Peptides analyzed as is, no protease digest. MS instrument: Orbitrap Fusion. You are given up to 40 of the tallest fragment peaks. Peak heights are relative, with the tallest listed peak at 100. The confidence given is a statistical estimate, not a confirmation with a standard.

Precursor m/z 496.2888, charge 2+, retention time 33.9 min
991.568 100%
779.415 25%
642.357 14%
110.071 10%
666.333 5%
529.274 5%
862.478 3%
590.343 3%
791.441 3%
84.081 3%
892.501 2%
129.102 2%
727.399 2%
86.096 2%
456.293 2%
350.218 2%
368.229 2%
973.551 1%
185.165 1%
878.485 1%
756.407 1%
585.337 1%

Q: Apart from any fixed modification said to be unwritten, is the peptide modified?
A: No, there is none to report.

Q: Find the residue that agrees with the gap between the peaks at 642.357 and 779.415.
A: A gap of 137.058 fits histidine (H), residue mass 137.059.

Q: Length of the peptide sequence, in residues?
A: 9 amino acid residues.

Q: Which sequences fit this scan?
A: VLHGEAPRI
Assignment confidence: very high

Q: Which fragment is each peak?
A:
ion	m/z
Imm-L/I	86.096
Imm-H	110.071
a2	185.165
b3	350.218
y3-NH3	368.229
y4	456.293
y5	585.337
y6	642.357
y7	779.415
y8	892.501
parent	991.568

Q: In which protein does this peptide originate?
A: Eukaryotic translation initiation factor 3 subunit B (EIF3B, P55884), residues 579 to 587.

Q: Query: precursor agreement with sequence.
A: The theoretical value, m/z 496.2878, yields a relative error of +2.0 ppm.

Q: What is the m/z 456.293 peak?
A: Peak m/z 456.293 -> y4: the last 4 residues (APRI), charge 1+.